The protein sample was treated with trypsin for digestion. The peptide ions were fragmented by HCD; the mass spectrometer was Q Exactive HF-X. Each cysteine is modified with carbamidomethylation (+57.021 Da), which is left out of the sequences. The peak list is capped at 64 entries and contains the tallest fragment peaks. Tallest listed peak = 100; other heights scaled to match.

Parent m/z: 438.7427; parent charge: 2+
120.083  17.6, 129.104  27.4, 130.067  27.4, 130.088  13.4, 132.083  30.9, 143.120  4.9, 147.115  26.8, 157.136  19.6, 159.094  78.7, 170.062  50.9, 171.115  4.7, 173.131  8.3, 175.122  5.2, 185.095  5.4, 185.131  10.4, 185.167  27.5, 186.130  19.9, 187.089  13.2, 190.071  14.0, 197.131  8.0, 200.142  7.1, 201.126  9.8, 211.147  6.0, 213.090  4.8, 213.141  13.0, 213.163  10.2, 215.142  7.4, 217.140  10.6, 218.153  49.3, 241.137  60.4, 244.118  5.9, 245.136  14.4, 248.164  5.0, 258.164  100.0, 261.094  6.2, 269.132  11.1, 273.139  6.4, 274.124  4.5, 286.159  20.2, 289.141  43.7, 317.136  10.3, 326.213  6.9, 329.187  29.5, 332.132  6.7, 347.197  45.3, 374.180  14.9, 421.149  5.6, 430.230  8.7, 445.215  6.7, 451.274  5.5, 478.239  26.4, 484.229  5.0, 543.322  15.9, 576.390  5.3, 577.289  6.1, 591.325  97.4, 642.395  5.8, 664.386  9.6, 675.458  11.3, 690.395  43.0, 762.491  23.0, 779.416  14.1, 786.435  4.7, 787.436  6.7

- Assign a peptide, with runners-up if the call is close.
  {"WVLMQ(+0.98)AK": 0.99}

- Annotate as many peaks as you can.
  a2+ at 258.164, y5+ at 591.325, imm(W) at 159.094, y2+ at 218.153, y3+ at 347.197, y6+ at 690.395, y3-H2O+ at 329.187, VL-CO internal at 185.167, y1-H2O+ at 129.104, y1+ at 147.115, y4+ at 478.239, b2+ at 286.159, LMQ(+0.98) internal at 374.180, LM internal at 245.136, y1-NH3+ at 130.088, LM-CO internal at 217.140, VL internal at 213.163, y2-NH3+ at 201.126, p-NH3++ at 430.230, y2-H2O+ at 200.142, MQ(+0.98)A internal at 332.132, LMQ(+0.98)A internal at 445.215, MQ(+0.98) internal at 261.094

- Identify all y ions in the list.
  y1, y2, y3, y4, y5 and y6.